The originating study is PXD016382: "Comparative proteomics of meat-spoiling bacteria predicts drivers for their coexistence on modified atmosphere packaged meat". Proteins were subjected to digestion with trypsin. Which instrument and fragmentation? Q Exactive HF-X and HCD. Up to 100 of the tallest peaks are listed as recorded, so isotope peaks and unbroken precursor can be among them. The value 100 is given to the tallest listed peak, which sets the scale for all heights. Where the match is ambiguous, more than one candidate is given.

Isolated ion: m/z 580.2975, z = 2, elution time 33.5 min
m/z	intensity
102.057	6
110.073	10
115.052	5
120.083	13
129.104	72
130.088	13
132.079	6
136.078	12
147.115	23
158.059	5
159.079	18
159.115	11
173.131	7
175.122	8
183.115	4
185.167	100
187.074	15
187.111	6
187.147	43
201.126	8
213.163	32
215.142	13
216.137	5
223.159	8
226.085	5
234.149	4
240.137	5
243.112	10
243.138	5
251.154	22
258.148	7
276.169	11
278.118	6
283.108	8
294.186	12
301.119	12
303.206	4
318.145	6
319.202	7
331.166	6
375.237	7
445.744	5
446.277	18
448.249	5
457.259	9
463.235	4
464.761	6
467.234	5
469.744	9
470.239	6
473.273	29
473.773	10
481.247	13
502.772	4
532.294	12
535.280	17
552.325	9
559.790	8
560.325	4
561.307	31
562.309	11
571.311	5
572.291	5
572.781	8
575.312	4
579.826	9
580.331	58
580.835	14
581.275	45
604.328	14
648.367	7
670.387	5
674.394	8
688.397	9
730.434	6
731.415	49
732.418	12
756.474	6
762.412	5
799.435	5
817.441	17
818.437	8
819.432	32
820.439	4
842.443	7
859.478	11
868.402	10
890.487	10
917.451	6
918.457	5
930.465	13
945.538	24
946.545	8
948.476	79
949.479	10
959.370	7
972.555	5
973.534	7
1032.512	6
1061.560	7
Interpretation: DANQGIN[Deamidated]AVTR
Certainty: 99%
Formula: C46H78N16O19 | Calculated mass: 1158.5629 Da | Matched intensity: 17% | Bonds covered: 9 of 10 | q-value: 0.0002
Peak assignments:
y1 175.122
y2 276.169
y3 375.237
y4 446.277
y5 561.307
y6 674.394
y7 731.415
y8 859.478
b2 187.074
b3 301.119
y8-NH3 842.443
b3-H2O 283.108
a2 159.079
y5 isotope 562.309
y7 isotope 732.418